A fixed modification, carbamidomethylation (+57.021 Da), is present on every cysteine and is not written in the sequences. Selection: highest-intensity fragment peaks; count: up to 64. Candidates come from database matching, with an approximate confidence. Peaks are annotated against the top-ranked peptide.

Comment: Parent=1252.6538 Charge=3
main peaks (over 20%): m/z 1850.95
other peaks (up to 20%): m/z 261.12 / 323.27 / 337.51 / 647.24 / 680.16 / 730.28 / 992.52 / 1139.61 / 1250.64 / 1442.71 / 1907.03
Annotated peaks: 992.52: y9, 1139.61: y10 +F, 1850.95: y17, 1250.64: b23-H2O^2+, 261.12: internal PY
Leading candidate: KFPDAQIATYNPYLGIIPAEISDVFPASHNLTPR (60%)
Measured neutral mass: 3754.940 Da

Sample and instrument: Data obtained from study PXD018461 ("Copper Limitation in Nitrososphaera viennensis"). Sample organism: Nitrososphaera viennensis EN76. The sample: strain: EN76; material: cells; treatment: copper limitation (TETA chelator); time: 13 days; extract: TRIzol protein extract. The digesting enzyme was trypsin. Source instrument: Q Exactive Plus. Processing: isotope clusters collapsed and converted to charge 1; other peaks left as measured.